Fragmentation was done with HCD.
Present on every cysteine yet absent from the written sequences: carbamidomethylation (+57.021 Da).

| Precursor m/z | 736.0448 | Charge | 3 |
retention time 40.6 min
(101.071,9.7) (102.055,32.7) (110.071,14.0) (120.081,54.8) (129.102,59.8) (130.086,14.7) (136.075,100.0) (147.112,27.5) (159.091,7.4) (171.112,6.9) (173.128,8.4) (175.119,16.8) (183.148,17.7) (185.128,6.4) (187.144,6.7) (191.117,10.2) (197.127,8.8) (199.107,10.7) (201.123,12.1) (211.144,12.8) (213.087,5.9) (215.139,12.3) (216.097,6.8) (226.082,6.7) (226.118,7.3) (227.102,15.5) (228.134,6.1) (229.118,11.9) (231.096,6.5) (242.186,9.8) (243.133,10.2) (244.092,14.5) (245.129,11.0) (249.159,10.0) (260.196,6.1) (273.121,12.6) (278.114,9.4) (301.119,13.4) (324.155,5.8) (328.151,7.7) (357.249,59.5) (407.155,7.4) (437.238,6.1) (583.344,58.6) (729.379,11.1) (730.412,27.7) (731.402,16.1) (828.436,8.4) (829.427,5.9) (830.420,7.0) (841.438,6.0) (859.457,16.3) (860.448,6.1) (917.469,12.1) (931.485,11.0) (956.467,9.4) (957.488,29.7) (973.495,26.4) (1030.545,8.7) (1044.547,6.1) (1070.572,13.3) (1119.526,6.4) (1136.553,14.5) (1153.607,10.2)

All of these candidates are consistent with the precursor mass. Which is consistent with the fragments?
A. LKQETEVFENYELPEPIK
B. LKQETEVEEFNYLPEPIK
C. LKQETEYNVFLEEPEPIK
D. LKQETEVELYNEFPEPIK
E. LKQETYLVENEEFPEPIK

The answer is LKQETEVELYNEFPEPIK, option D. The counts of b and y ions that match are 7 for A, 8 for B, 7 for C, 12 for D and 7 for E.

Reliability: firm, 99%
Peak assignments: 136.08 is Imm-Y; 129.10 is y1-H2O; 357.25 is y3; 583.34 is y5; 120.08 is Imm-F; 102.06 is Imm-E; 957.49 is b8; 730.41 is y6; 147.11 is y1; 973.50 is y8; 183.15 is internal-PI-CO; 859.46 is y7; 227.10 is internal-PE; 130.09 is y1-NH3; 244.09 is internal-NE; 1136.55 is y9; 1070.57 is b9; 211.14 is internal-PI; 215.14 is internal-EL-CO; 201.12 is internal-EV-CO; 229.12 is internal-EV; 729.38 is b6; 245.13 is internal-FP; 199.11 is internal-PE-CO; 243.13 is internal-EL; 242.19 is b2; 101.07 is Imm-Q; 278.11 is internal-YN; 956.47 is y8-NH3; 407.16 is internal-YNE; 216.10 is internal-NE-CO; 226.08 is internal-NE-H2O; 231.10 is internal-ET; 1119.53 is y9-NH3; 437.24 is internal-PEPI; 260.20 is y2; 841.44 is y7-H2O; 213.09 is internal-ET-H2O; 324.16 is internal-PEP